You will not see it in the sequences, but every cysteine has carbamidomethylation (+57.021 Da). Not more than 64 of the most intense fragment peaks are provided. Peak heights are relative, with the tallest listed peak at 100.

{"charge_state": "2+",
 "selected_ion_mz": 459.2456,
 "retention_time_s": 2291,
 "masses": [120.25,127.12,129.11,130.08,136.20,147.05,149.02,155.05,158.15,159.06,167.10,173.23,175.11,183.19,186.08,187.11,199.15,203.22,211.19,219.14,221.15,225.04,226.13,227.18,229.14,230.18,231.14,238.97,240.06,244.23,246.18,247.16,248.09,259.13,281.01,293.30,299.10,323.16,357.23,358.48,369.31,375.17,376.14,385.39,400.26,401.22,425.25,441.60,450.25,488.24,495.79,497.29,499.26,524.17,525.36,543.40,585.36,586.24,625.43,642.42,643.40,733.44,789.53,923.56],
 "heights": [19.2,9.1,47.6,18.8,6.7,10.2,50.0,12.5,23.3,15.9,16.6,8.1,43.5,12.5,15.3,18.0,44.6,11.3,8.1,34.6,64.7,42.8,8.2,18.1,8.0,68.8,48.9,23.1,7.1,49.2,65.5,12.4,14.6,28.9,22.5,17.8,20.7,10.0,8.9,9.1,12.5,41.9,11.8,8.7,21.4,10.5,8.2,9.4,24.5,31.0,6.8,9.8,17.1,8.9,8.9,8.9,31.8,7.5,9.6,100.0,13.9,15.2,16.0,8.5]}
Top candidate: QFGPLEAR
Probability correct: 0.99
Mods: none
Molecular formula: C41H64N12O12
Error: -0.0 ppm
Matched intensity: 33%
Cleavages seen: 7 of 7
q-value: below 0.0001
Fragment ions: y6 at 642.42, y2 at 246.18, y1 at 175.11, y3 at 375.17, y5 at 585.36, y4 at 488.24, b2-NH3 at 259.13, p-H2O++ at 450.25, y5++ at 293.30, y7 at 789.53, a2 at 248.09, y6 M+1 at 643.40, y3 M+1 at 376.14, y3-H2O at 357.23, b5 at 543.40, y2-NH3 at 229.14, y5 M+1 at 586.24

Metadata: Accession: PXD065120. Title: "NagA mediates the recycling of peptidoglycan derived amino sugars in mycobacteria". This sample is of Mycolicibacterium smegmatis origin. Experimental condition: material: whole cells; medium: Middlebrook 7H9; time: mid-exponential phase (OD600 0.8); genotype: wild type. The proteins were cleaved with trypsin. Instrument | Orbitrap Fusion. The fragment scans are low resolution (about ±0.5 m/z).